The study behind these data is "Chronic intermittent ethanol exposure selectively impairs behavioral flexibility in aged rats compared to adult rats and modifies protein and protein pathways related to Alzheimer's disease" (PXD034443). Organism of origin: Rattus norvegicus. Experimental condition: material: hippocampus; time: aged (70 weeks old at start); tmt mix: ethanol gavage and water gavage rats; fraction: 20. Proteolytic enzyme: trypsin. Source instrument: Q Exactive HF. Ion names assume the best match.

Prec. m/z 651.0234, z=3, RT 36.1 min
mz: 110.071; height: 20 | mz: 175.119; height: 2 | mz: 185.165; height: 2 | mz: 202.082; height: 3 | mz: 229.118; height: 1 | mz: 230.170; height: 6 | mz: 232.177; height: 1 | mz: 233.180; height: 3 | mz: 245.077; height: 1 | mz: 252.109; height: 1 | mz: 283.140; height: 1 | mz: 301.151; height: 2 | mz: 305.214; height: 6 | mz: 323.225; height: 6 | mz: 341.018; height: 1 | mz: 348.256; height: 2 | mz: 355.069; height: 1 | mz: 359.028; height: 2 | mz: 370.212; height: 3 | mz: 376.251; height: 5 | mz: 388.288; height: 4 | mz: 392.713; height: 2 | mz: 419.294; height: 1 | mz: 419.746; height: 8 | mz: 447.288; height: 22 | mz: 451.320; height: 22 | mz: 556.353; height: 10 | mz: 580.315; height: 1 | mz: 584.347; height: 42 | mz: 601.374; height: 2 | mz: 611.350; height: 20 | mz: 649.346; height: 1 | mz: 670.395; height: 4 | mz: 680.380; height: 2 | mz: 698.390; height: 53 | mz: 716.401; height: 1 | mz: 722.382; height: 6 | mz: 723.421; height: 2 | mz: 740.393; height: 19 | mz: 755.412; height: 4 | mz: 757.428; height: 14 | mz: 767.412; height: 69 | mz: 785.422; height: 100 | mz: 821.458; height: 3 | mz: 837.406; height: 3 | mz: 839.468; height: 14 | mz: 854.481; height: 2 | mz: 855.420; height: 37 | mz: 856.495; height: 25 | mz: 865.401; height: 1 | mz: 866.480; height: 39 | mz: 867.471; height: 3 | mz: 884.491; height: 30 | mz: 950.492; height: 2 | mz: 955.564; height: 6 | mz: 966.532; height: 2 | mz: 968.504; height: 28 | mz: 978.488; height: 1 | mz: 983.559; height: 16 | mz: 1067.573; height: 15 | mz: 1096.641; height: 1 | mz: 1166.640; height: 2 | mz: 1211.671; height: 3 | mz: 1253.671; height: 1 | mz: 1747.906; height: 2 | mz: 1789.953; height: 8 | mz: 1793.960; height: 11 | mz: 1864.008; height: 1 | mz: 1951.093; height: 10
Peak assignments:
451.320 y1
611.350 y2
740.393 y3
855.420 y4
968.504 y5
1067.573 y6
1166.640 y7
1253.671 y8
376.251 b1
447.288 b2
584.347 b3
698.390 b4
785.422 b5
884.491 b6
983.559 b7
1096.641 b8
1211.671 b9
722.382 y3-H2O
837.406 y4-H2O
950.492 y5-H2O
680.380 b4-H2O
767.412 b5-H2O
866.480 b6-H2O
867.471 b6-NH3
966.532 b7-NH3
348.256 a1
419.294 a2
556.353 a3
670.395 a4
757.428 a5
856.495 a6
955.564 a7
202.082 int(NS)
229.118 int(ID)
245.077 int(DE)
252.109 int(HN)
283.140 int(NSV-H2O)
301.151 int(NSV)
110.071 imm H
305.214 whole tag
Proposed sequence: (+304.21)-AAHNSVVIDEC(+57.02)K(+304.21)
Conf.: 0.99
Other contenders: -
Modified residues: a TMTpro tag on the N-terminus, carbamidomethylation on C11 and a TMTpro tag on K12
Molecular formula: C71[13C]14H141N19[15N]4O26S
Theoretical neutral mass: 1950.0490 Da
Explained intensity: 86%
Cleavages seen: 11 of 11
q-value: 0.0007
Neutral mass: 1950.048 Da
Peptide ends: one end was not made by the enzyme